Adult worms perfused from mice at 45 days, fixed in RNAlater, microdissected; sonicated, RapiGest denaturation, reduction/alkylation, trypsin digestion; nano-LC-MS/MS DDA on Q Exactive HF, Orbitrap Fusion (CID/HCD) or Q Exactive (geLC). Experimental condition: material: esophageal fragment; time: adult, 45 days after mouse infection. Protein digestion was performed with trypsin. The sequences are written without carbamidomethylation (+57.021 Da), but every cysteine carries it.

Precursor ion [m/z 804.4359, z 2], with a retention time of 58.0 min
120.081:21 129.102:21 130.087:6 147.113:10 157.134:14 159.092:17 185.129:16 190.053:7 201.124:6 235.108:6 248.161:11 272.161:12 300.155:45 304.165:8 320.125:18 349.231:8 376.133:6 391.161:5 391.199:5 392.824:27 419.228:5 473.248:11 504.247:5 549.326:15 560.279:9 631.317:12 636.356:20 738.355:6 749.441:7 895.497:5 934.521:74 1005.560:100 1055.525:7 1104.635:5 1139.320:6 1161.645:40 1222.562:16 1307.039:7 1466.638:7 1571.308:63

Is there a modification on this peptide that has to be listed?
The answer is no.

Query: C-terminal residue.
Lysine (K).

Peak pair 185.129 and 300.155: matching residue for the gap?
The separation is 115.026, consistent with aspartate (D) at residue mass 115.027.

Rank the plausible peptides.
LADFGVAGQLSSTITK
Confidence: confident, 99%

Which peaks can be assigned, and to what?
Imm-F = 120.081 | y1-H2O = 129.102 | y1-NH3 = 130.087 | y1 = 147.113 | a2 = 157.134 | b2 = 185.129 | LS internal = 201.124 | y2 = 248.161 | a3 = 272.161 | b3 = 300.155 | FGV internal = 304.165 | DFG internal = 320.125 | ADFG internal = 391.161 | b5 = 504.247 | y5 = 549.326 | y6 = 636.356 | y7 = 749.441 | y9 = 934.521 | y10 = 1005.560 | y11 = 1104.635 | y12 = 1161.645

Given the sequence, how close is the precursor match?
The expected m/z is 804.4356, making the error +0.4 ppm.